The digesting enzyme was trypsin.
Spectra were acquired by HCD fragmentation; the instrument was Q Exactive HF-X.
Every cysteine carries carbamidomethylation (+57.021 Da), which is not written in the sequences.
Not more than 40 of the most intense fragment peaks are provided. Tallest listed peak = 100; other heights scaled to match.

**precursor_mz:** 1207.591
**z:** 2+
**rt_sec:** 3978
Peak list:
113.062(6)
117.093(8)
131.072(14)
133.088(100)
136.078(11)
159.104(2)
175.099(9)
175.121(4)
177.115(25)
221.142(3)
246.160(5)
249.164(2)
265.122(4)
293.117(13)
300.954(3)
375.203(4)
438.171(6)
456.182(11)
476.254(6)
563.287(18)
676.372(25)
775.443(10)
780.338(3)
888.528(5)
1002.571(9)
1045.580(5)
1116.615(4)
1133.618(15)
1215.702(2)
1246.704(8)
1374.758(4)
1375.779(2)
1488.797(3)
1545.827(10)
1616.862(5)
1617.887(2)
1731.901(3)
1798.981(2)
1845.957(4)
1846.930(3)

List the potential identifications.
EYYINDAGNQIMNLVLSTEAR
Conf.: 90%

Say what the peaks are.
175.121  y1
246.160  y2
375.203  y3
476.254  y4
563.287  y5
676.372  y6
775.443  y7
888.528  y8
1002.571  y9
1133.618  y10
1246.704  y11
1374.758  y12
1488.797  y13
1545.827  y14
1616.862  y15
1731.901  y16
1845.957  y17
293.117  b2
456.182  b3
438.171  b3-18
780.338  b6-18
265.122  a2
136.078  imm. Y

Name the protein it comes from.
Arginine--tRNA ligase (argS, A0A2X0RJB0, Brochothrix thermosphacta), residues 166 to 186.

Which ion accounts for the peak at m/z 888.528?
It is y8 at m/z 888.528: the last 8 residues (LVLSTEAR), charge 1+.

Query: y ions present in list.
y1, y2, y3, y4, y5, y6, y7, y8, y9, y10, y11, y12, y13, y14, y15, y16 and y17.